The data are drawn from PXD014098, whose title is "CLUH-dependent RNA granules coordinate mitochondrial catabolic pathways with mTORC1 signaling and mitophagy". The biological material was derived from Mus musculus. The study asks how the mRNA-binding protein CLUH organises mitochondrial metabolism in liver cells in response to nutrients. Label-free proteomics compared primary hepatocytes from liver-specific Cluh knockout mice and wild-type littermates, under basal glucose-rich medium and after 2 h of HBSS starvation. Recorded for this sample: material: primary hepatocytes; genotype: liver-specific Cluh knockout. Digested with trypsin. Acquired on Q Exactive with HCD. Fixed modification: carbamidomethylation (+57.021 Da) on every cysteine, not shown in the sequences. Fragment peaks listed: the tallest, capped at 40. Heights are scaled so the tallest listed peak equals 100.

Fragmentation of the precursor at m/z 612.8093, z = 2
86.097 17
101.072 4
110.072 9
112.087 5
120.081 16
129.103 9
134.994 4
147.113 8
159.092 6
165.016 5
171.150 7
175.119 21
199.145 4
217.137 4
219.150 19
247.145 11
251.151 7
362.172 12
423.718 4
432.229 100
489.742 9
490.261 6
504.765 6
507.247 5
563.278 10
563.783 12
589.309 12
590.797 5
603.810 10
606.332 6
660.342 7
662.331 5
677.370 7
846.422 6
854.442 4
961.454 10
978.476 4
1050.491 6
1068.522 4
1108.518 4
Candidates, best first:
1) VFDWASTSRR (0.99)
Precursor error: -0.5 ppm
Cleavages seen: 6 of 9
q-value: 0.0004
Protein: ATPase family AAA domain-containing protein 3A (Atad3a, Q925I1)
Precursor neutral mass: 1223.604 Da
Residues the ladder does not order: S6-R9
Labelled peaks:
175.119 → y1
606.332 → y5
677.370 → y6
432.229 → y7++
978.476 → y8
489.742 → y8++
563.278 → y9++
247.145 → b2
362.172 → b3
589.309 → y5-NH3
660.342 → y6-NH3
846.422 → y7-NH3
423.718 → y7-NH3++
961.454 → y8-NH3
1108.518 → y9-NH3
219.150 → a2
603.810 → precursor-H2O++
112.087 → R-NH3 immonium
120.081 → F immonium
159.092 → W immonium
563.783 → y9++ iso1